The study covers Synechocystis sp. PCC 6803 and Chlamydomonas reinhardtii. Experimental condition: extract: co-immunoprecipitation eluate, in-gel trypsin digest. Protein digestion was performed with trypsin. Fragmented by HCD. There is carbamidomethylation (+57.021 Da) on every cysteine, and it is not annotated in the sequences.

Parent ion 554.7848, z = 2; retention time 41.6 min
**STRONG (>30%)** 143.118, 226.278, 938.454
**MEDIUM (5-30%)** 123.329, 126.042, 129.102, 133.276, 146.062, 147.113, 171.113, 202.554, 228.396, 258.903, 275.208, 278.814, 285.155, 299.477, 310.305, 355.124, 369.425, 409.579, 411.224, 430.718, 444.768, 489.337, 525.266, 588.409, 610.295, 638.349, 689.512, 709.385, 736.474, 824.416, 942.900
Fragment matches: 129.102 y(1)-H2O, 143.118 a(2), 147.113 y(1), 171.113 b(2), 285.155 b(3), 411.224 y(3), 525.266 y(4), 638.349 y(5), 709.385 y(6), 824.416 y(7), 938.454 y(8)
Best match: AVNDAINTYK (almost certain)
Modifications: none | Theoretical neutral mass: 1107.5560 Da | Mass error: -0.9 ppm | Matched intensity: 43% | Cleavages seen: 7 of 9 | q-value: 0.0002 | Order not fixed by the main ion series: A1-V2, T8-Y9